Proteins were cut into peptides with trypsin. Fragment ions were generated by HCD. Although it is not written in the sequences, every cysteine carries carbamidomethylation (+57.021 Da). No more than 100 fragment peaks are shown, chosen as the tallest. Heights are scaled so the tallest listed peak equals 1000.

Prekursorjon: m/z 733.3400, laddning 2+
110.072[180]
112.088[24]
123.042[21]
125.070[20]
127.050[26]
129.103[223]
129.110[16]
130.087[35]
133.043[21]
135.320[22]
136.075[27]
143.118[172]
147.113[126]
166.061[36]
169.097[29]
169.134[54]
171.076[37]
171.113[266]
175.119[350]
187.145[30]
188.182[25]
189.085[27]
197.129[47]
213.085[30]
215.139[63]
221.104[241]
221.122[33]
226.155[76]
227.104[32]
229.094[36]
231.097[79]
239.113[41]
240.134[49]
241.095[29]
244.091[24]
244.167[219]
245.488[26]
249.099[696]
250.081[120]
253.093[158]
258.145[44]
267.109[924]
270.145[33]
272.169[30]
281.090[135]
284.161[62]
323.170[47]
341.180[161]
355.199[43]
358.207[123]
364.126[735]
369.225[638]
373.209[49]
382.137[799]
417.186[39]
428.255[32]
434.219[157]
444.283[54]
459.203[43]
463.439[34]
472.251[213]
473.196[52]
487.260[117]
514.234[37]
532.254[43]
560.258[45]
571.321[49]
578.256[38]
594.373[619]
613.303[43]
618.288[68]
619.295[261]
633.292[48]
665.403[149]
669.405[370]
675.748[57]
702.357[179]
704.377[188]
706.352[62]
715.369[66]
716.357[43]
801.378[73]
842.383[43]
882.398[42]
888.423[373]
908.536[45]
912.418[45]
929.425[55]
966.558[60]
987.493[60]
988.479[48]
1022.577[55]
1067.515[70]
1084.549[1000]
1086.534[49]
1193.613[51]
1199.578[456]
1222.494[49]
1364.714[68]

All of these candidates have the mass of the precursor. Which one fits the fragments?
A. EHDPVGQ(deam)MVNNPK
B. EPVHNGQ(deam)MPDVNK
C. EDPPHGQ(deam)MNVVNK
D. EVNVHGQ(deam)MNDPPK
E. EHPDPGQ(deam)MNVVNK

Choice A, EHDPVGQ(deam)MVNNPK. Matches among the b and y ions: 13 for A, 2 for B, 2 for C, 4 for D and 5 for E.

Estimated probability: 0.99
Peak labels: 147.113: y1; 244.167: y2; 358.207: y3; 472.251: y4; 571.321: y5; 702.357: y6; 888.423: y8; 987.493: y9; 1084.549: y10; 1199.578: y11; 267.109: b2; 382.137: b3; 578.256: b5; 129.103: y1-H2O; 130.087: y1-NH3; 226.155: y2-H2O; 341.180: y3-NH3; 1067.515: y10-NH3; 249.099: b2-H2O; 364.126: b3-H2O; 239.113: a2; 169.134: int(PV-CO); 197.129: int(PV); 213.085: int(DP); 229.094: int(NN); 253.093: int(HD); 459.203: int(MVNN); 514.234: int(PVGQ(deam)M); 613.303: int(PVGQ(deam)MV); 110.072: Imm-H